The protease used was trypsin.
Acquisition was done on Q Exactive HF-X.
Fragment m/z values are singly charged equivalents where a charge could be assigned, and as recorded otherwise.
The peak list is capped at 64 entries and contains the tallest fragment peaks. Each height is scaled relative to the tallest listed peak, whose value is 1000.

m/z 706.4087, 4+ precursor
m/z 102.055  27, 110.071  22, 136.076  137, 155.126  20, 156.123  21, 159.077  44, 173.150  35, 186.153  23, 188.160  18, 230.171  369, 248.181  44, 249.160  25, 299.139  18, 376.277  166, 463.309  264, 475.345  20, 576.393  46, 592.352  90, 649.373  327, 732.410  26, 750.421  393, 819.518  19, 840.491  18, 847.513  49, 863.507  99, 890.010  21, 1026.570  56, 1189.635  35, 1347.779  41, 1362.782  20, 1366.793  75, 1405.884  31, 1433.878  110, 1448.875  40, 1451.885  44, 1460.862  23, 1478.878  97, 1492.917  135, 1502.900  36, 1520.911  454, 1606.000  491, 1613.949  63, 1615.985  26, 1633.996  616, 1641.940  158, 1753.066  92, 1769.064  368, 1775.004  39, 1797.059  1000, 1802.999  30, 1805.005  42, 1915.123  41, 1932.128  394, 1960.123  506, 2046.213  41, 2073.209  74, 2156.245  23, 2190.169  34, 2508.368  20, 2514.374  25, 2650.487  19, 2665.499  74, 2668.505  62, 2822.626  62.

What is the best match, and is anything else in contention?
#1 (tmt)-MK(tmt)ETQK(tmt)SIYYITGESK(tmt) (0.99)

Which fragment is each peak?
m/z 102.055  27 [immonium E], 110.071  22 [?], 136.076  137 [immonium Y], 155.126  20 [?], 156.123  21 [?], 159.077  44 [int. TG], 173.150  35 [?], 186.153  23 [?], 188.160  18 [?], 230.171  369 [whole tag], 248.181  44 [?], 249.160  25 [?], 299.139  18 [?], 376.277  166 [y(1)+], 463.309  264 [y(2)+], 475.345  20 [?], 576.393  46 [?], 592.352  90 [y(3)+], 649.373  327 [y(4)+], 732.410  26 [y(5)-H2O+], 750.421  393 [y(5)+], 819.518  19 [a(3)+], 840.491  18 [?], 847.513  49 [b(3)+], 863.507  99 [y(6)+], 890.010  21 [?], 1026.570  56 [y(7)+], 1189.635  35 [y(8)+], 1347.779  41 [?], 1362.782  20 [?], 1366.793  75 [?], 1405.884  31 [a(6)+], 1433.878  110 [b(6)+], 1448.875  40 [?], 1451.885  44 [?], 1460.862  23 [?], 1478.878  97 [?], 1492.917  135 [a(7)+], 1502.900  36 [b(7)-H2O+], 1520.911  454 [b(7)+], 1606.000  491 [a(8)+], 1613.949  63 [?], 1615.985  26 [b(8)-H2O+], 1633.996  616 [b(8)+], 1641.940  158 [?], 1753.066  92 [?], 1769.064  368 [a(9)+], 1775.004  39 [?], 1797.059  1000 [b(9)+], 1802.999  30 [?], 1805.005  42 [?], 1915.123  41 [?], 1932.128  394 [a(10)+], 1960.123  506 [b(10)+], 2046.213  41 [?], 2073.209  74 [b(11)+], 2156.245  23 [b(12)-H2O+], 2190.169  34 [?], 2508.368  20 [?], 2514.374  25 [?], 2650.487  19 [?], 2665.499  74 [?], 2668.505  62 [?], 2822.626  62 [p+].

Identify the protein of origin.
Heat shock protein HSP 90-beta (HSP90AB1, P08238), residues 476 to 491.

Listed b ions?
b3, b6, b7, b8, b9, b10 and b11.